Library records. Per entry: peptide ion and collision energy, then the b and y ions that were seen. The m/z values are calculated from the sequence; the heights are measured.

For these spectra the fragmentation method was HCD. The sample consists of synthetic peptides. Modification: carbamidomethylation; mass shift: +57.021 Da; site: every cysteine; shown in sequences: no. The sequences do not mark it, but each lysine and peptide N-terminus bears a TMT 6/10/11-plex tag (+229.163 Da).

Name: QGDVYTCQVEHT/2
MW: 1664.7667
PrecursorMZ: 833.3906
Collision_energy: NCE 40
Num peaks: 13
257.124 44 y(2)
358.229 24 b(1)
386.167 5 y(3)
415.250 6 b(2)
485.235 2 y(4)
530.277 100 b(3)
629.346 63 b(4)
792.409 38 b(5)
893.457 17 b(6)
1053.487 9 b(7)
1181.546 11 b(8)
1280.614 2 b(9)
1409.657 1 b(10)

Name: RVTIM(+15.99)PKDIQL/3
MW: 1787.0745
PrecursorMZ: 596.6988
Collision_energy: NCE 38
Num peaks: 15
132.102 38 y(1)
193.639 25 b(1)²⁺
260.160 62 y(2)
293.697 38 b(3)²⁺
350.239 38 b(4)²⁺
386.271 25 b(1)
423.757 62 b(5)²⁺
472.283 75 b(6)²⁺
586.387 12 b(3)
650.912 12 b(7)²⁺
699.471 25 b(4)
708.426 100 b(8)²⁺
764.968 25 b(9)²⁺
846.507 12 b(5)
942.582 62 y(6)

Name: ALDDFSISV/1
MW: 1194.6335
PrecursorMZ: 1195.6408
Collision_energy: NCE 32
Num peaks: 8
301.207 28 b(1)
414.291 18 b(2)
529.318 45 b(3)
644.345 100 b(4)
791.414 33 b(5)
878.446 65 b(6)
991.530 27 b(7)
1078.562 12 b(8)